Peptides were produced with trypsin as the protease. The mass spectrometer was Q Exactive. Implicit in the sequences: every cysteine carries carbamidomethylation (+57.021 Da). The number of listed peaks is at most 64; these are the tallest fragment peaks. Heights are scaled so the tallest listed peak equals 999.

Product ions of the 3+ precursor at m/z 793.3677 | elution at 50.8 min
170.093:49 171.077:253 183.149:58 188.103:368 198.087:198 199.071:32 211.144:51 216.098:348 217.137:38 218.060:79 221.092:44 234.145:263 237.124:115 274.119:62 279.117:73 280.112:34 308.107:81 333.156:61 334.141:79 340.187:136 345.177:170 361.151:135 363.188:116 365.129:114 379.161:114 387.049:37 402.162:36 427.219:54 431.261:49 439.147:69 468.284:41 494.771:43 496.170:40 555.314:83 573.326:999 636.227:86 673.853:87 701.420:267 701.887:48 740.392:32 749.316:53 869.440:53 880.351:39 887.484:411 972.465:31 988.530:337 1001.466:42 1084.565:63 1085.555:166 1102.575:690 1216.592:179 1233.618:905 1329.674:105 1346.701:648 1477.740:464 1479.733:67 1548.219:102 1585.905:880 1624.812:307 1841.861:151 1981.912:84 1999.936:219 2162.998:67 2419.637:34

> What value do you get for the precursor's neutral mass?
2377.081 Da, found by subtracting 1.00728 from the m/z and multiplying the difference by 3.

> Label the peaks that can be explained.
573.33 y5, 1233.62 y11, 1102.58 y10, 1346.70 y12, 1477.74 y13, 887.48 y8, 188.10 a2, 216.10 b2, 988.53 y9, 1624.81 y14, 701.42 y6, 234.15 y2, 1999.94 y18, 198.09 b2-H2O, 1216.59 y11-NH3, 345.18 y3-H2O, 1085.56 y10-NH3, 1841.86 y16, 340.19 int PIE, 361.15 b3-H2O, 363.19 y3, 379.16 b3, 365.13 int GCF, 1329.67 y12-NH3, 673.85 y12 2+, 1981.91 y18-H2O, 555.31 y5-H2O, 308.11 int CF, 218.06 int GC, 279.12 int FM, 439.15 int CFM, 2163.00 y19, 1084.57 y10-H2O, 183.15 int PI-CO, 427.22 int PIES, 211.14 int PI, 221.09 int YG, 494.77 y9 2+, 468.28 int EKPI, 496.17 int GCFM, 402.16 int NTGE, 280.11 int CF-CO, 199.07 b2-NH3

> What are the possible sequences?
NTYGTGCFMLMNTGEKPIESK
Estimated confidence: 99%

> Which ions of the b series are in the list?
b2 and b3.

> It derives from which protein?
Glycerol kinase (glpK, A0A0B7GW15, Treponema phagedenis), residues 262 to 282.